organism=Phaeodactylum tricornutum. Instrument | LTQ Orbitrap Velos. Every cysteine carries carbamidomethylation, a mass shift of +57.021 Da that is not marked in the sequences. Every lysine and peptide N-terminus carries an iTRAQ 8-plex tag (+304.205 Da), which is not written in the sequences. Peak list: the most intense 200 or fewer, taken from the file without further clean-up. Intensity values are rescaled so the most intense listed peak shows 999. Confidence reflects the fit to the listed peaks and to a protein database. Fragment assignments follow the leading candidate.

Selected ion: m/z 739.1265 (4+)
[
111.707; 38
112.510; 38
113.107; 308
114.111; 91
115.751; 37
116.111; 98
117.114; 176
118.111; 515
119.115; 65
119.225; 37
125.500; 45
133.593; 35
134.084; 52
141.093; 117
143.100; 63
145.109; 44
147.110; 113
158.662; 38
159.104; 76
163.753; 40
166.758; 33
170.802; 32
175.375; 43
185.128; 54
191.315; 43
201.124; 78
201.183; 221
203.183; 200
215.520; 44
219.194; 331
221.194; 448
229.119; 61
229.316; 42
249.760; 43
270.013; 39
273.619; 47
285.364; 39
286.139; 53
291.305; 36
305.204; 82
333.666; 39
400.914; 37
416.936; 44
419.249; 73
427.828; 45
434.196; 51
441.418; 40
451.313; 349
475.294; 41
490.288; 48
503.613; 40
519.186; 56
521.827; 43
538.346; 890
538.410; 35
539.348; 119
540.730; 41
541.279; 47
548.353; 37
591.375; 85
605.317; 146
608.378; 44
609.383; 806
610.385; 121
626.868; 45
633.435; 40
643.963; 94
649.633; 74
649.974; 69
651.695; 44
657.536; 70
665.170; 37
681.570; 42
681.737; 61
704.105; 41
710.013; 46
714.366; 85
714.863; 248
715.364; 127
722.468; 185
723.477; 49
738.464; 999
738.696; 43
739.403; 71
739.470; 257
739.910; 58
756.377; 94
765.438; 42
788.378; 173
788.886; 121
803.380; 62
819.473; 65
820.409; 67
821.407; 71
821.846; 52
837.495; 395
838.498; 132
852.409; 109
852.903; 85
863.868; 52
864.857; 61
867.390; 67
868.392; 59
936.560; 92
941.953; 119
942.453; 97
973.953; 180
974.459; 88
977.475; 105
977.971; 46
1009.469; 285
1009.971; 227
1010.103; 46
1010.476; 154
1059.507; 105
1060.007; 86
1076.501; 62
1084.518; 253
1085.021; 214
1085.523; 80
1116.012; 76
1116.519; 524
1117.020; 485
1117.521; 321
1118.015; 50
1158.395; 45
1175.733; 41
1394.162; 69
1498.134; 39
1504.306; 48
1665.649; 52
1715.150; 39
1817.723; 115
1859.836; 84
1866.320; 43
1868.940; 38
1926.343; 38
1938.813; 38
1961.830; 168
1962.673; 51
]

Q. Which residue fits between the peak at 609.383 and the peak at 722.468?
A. The gap comes to 113.085. The residue that fits is leucine or isoleucine (L/I), residue mass 113.084.

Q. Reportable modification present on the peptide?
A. Yes, this peptide carries oxidation on M4 and oxidation on M8.

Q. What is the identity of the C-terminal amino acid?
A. Lysine, symbol K.

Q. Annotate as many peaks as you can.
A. 538.35 y2, 609.38 y3, 1116.52 b14++, 118.11 reporter ion, 1117.02 b14++ M+1, 837.50 y5, 451.31 y1, 1117.52 b14++ M+2, 113.11 reporter ion, 1009.47 b12++, 714.86 b7++, 1009.97 b12++ M+1, 722.47 y4, 973.95 b11++, 117.11 reporter ion, 788.38 b8++, 1010.48 b12++ M+2, 605.32 b3, 838.50 y5 M+1, 715.36 b7++ M+1, 788.89 b8++ M+1, 610.39 y3 M+1, 539.35 y2 M+1, 852.41 b9++, 116.11 reporter ion, 936.56 y6, 114.11 reporter ion, 974.46 b11++ M+1, 852.90 b9++ M+1, 591.38 y3-H2O, 201.12 internal-DI-CO, 419.25 b1, 119.12 reporter ion, 819.47 y5-H2O, 803.38 b5-CH4SO, 229.12 internal-DI, 519.19 internal-M[Oxidation]QQD, 185.13 internal-IA, 286.14 internal-DAV, 1118.02 b14++ M+3, 723.48 y4 M+1, 490.29 b2

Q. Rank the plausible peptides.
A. NADM[Oxidation]DEKM[Oxidation]QQDAVDIASK - firm